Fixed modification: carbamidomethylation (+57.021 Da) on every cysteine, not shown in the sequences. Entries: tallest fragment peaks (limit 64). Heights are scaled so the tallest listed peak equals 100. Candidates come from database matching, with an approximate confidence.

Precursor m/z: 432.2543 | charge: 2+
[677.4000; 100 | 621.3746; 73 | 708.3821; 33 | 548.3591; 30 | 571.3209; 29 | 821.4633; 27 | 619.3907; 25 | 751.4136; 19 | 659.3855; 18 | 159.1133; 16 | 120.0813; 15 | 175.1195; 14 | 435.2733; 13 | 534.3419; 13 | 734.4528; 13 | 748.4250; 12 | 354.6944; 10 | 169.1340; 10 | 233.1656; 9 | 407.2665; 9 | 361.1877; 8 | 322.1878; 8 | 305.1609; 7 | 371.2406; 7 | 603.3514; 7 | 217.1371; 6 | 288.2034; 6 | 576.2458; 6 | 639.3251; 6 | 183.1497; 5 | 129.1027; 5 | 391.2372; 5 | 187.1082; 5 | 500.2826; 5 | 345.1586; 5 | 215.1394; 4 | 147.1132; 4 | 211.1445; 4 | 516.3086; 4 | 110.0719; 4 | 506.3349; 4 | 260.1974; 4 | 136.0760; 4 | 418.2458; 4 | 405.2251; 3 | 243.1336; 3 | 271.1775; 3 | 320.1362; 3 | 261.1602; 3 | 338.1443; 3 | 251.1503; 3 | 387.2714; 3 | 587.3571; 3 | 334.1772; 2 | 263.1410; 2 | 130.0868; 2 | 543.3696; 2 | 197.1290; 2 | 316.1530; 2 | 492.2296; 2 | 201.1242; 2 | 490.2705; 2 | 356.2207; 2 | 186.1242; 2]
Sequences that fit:
1. SVELLFR 98%
Elemental formula: C40H66N10O11 | Intensity explained: 35% | Cleavages seen: 5 of 6 | From protein: Myosin-B/C (O00936) | Organism: Toxoplasma gondii | Observed mass: 862.494 Da
Ions assigned:
[677.4000; 100 (y5) | 621.3746; 73 (n/a) | 708.3821; 33 (n/a) | 548.3591; 30 (y4) | 571.3209; 29 (n/a) | 821.4633; 27 (n/a) | 619.3907; 25 (n/a) | 751.4136; 19 (n/a) | 659.3855; 18 (y5-H2O) | 159.1133; 16 (a2) | 120.0813; 15 (imm(F)) | 175.1195; 14 (y1) | 435.2733; 13 (y3) | 534.3419; 13 (n/a) | 734.4528; 13 (n/a) | 748.4250; 12 (n/a) | 354.6944; 10 (n/a) | 169.1340; 10 (n/a) | 233.1656; 9 (n/a) | 407.2665; 9 (n/a) | 361.1877; 8 (n/a) | 322.1878; 8 (y2) | 305.1609; 7 (y2-NH3) | 371.2406; 7 (n/a) | 603.3514; 7 (n/a) | 217.1371; 6 (n/a) | 288.2034; 6 (n/a) | 576.2458; 6 (n/a) | 639.3251; 6 (n/a) | 183.1497; 5 (n/a) | 129.1027; 5 (n/a) | 391.2372; 5 (n/a) | 187.1082; 5 (b2) | 500.2826; 5 (n/a) | 345.1586; 5 (n/a) | 215.1394; 4 (n/a) | 147.1132; 4 (n/a) | 211.1445; 4 (n/a) | 516.3086; 4 (n/a) | 110.0719; 4 (n/a) | 506.3349; 4 (n/a) | 260.1974; 4 (n/a) | 136.0760; 4 (n/a) | 418.2458; 4 (y3-NH3) | 405.2251; 3 (n/a) | 243.1336; 3 (n/a) | 271.1775; 3 (n/a) | 320.1362; 3 (n/a) | 261.1602; 3 (n/a) | 338.1443; 3 (n/a) | 251.1503; 3 (n/a) | 387.2714; 3 (n/a) | 587.3571; 3 (n/a) | 334.1772; 2 (n/a) | 263.1410; 2 (n/a) | 130.0868; 2 (n/a) | 543.3696; 2 (n/a) | 197.1290; 2 (n/a) | 316.1530; 2 (b3) | 492.2296; 2 (n/a) | 201.1242; 2 (n/a) | 490.2705; 2 (n/a) | 356.2207; 2 (internal-ELL) | 186.1242; 2 (n/a)]

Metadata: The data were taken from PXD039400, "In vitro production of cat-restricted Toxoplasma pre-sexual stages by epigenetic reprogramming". Species in the dataset: Homo sapiens and Toxoplasma gondii RH. Experimental condition: strain: RH AP2XII-1 mAID / AP2XI-2 mAID; material: infected human foreskin fibroblast cells; genotype: AP2XII-1 and AP2XI-2 conditional double knockdown (auxin-inducible degron); treatment: indole-3-acetic acid (AP2 depletion); time: 48 h; medium: DMEM with 10% fetal bovine serum. Enzymatic digestion was performed using trypsin. The data come from Q Exactive HF.